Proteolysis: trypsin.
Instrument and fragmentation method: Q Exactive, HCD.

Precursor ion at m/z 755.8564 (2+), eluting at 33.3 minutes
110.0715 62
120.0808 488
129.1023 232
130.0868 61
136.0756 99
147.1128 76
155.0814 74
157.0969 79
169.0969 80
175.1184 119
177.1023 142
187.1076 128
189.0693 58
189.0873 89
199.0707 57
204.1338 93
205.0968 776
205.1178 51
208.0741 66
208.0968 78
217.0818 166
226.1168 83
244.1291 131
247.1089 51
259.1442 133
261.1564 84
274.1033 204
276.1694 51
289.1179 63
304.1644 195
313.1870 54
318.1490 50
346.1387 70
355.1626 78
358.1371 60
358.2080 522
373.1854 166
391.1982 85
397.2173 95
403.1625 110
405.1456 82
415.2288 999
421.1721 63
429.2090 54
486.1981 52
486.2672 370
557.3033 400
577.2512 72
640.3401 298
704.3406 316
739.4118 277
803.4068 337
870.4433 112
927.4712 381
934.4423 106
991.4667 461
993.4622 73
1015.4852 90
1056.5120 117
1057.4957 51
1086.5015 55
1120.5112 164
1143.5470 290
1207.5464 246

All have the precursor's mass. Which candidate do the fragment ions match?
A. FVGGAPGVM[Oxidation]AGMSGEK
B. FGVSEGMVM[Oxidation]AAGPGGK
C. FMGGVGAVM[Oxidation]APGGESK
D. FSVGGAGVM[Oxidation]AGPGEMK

Option B, FGVSEGMVM[Oxidation]AAGPGGK. Matched b and y ions by option: 3 for A, 16 for B, 1 for C and 3 for D.

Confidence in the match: 0.99
Peak annotations:
y_1	147.1128
y_2	204.1338
y_3	261.1564
y_4	358.2080
y_5	415.2288
y_6	486.2672
y_7	557.3033
y_8	704.3406
y_9	803.4068
y_10	934.4423
y_11	991.4667
y_12	1120.5112
y_13	1207.5464
b_2	205.0968
b_3	304.1644
b_4	391.1982
y_1-H2O	129.1023
y_1-NH3	130.0868
y_2-NH3	187.1076
y_3-NH3	244.1291
y_8-CH4SO	640.3401
y_9-CH4SO	739.4118
y_10-CH4SO	870.4433
y_11-CH4SO	927.4712
y_12-CH4SO	1056.5120
y_13-CH4SO	1143.5470
b_4-H2O	373.1854
a_2	177.1023
a_3	276.1694
internal GP	155.0814
internal GV	157.0969
internal GM	189.0693
internal SE-CO	189.0873
internal SE-H2O	199.0707
internal SE	217.0818
internal AGP	226.1168
internal VM[Oxidation]	247.1089
internal SEG	274.1033
internal VM[Oxidation]A	318.1490
internal SEGM	405.1456
immonium F	120.0808